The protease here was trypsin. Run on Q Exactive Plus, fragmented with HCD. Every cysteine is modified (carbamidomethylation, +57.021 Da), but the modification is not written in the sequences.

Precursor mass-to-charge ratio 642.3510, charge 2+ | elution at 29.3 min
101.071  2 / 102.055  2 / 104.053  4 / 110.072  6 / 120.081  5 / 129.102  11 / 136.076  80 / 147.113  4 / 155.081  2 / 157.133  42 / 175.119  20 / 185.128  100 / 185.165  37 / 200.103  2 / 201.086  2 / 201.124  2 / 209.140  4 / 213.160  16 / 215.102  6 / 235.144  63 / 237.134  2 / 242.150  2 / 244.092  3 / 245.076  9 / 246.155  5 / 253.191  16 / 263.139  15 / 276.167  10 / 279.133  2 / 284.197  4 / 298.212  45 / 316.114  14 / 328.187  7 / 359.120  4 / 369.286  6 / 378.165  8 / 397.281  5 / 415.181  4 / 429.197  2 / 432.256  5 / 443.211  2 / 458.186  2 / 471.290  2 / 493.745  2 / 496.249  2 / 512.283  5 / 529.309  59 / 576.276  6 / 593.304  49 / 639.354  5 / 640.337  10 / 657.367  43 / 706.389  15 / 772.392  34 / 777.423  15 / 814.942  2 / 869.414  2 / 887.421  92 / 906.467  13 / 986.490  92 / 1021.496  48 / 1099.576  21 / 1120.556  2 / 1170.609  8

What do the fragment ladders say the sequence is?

For precursor m/z 642.3510 and charge 2+: neutral mass 1282.687 Da.

y-ion series, C-terminus onward, starting at 19.018 (water plus a proton):
y1 175.119: +156.101 = R
y2 276.167: +101.048 = T
y? 432.256: +156.089 = maybe R, or G + V; order not shown
y? 529.309: +97.053 = P
y? 657.367: +128.058 = Q
y? 772.392: +115.025 = D
y? 887.421: +115.029 = D
y? 986.490: +99.069 = V
y? 1099.576: +113.086 = L/I
y? 1170.609: +71.033 = A
Interval from the last y ion to the full peptide (MH+): 113.09 = L/I

b series, N-terminal end first, starting from the mass of a proton (1.007):
b2 185.128: +184.121 = maybe A + L/I; order not shown
b3 298.212: +113.084 = L/I
b4 397.281: +99.069 = V

These singly charged ions give only part of the sequence: LALVDDQP<156.089>TR. L = Leu or Ile.

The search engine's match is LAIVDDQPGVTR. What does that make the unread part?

156.089: GV, 156.090 by calculation
The peptide's calculated mass is 1282.688 Da.

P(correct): 99%
Annotation: 175.119 [y1] | 276.167 [y2] | 432.256 [y4] | 529.309 [y5] | 657.367 [y6] | 772.392 [y7] | 887.421 [y8] | 986.490 [y9] | 493.745 [y9++] | 1099.576 [y10] | 1170.609 [y11] | 185.128 [b2] | 298.212 [b3] | 397.281 [b4] | 512.283 [y5-NH3] | 639.354 [y6-H2O] | 640.337 [y6-NH3] | 869.414 [y8-H2O] | 157.133 [a2] | 369.286 [a4] | 155.081 [internal PG] | 185.165 [internal IV-CO] | 201.124 [internal VT] | 213.160 [internal IV] | 215.102 [internal VD] | 244.092 [internal DQ] | 284.197 [internal AIV] | 328.187 [internal IVD] | 359.120 [internal DDQ] | 443.211 [internal IVDD] | 458.186 [internal VDDQ] | 101.071 [imm Q]